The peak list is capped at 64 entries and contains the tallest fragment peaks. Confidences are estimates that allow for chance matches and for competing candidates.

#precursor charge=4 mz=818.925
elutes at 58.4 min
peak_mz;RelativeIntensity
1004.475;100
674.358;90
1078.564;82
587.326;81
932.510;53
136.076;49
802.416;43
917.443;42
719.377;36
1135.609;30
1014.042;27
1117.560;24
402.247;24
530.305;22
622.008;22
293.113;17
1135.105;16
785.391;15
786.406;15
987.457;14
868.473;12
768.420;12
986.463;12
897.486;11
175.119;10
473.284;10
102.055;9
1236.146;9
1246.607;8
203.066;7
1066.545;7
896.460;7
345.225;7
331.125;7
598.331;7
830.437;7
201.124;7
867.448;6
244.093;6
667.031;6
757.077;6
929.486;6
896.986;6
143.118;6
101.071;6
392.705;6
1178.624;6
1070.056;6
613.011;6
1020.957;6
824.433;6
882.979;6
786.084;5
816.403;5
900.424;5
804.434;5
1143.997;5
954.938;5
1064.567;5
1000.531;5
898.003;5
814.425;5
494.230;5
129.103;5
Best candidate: KC(cam)LREEIHKDLLVTGAYEISDQSGGAGGLR
Confidence in the match: 99%
Mods: carbamidomethylation on C2
Molecular formula: C139H230N42O47S
Monoisotopic mass: 3271.6619 Da
Matched intensity: 90%
Bond coverage: 19 of 29
Protein: Transmembrane emp24 domain-containing protein 10 (TMED10, P49755)
Residues: 42-71
Protein's organism: Homo sapiens
Observed mass: 3271.671 Da
Peak assignments:
1004.475 y11+
674.358 y8+
1078.564 b18++
587.326 y7+
932.510 b16++
136.076 immonium Y
802.416 y9+
917.443 y10+
719.377 b18+++
1135.609 b19++ isotope
1014.042 b17++
1117.560 y12+
402.247 y4+
530.305 y6+
622.008 b16+++
293.113 YE internal
1135.105 b19++
785.391 y9-NH3+
987.457 y11-NH3+
868.473 b14++
768.420 b12++
986.463 y11-H2O+
897.486 b15++ isotope
175.119 y1+
473.284 y5+
102.055 immonium E
1246.607 y13+
203.066 SD internal
1066.545 b8+
345.225 y3+
331.125 SDQ internal
598.331 b15+++
201.124 VT internal
244.093 DQ internal
757.077 b19+++
929.486 b7+
896.986 b15++
101.071 immonium Q
392.705 y9-H2O++
1178.624 b20++
1070.056 b18-NH3++
824.433 b21+++
786.084 b20+++
816.403 b6+
900.424 y10-NH3+
814.425 precursor-H2O++++
494.230 y11-NH3++

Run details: Sample from Homo sapiens. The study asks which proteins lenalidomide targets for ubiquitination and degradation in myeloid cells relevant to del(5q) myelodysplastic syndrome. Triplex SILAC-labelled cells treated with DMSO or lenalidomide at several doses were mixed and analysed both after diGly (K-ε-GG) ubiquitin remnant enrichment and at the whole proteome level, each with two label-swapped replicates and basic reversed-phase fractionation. Conditions of this sample: extract: whole proteome; method: triplex SILAC (light/medium/heavy), basic reversed-phase fractionation, Q Exactive; silac mix: light DMSO, medium lenalidomide 1 uM, heavy lenalidomide 10 uM; fraction: 07. Proteins were proteolysed with trypsin. These are HCD spectra.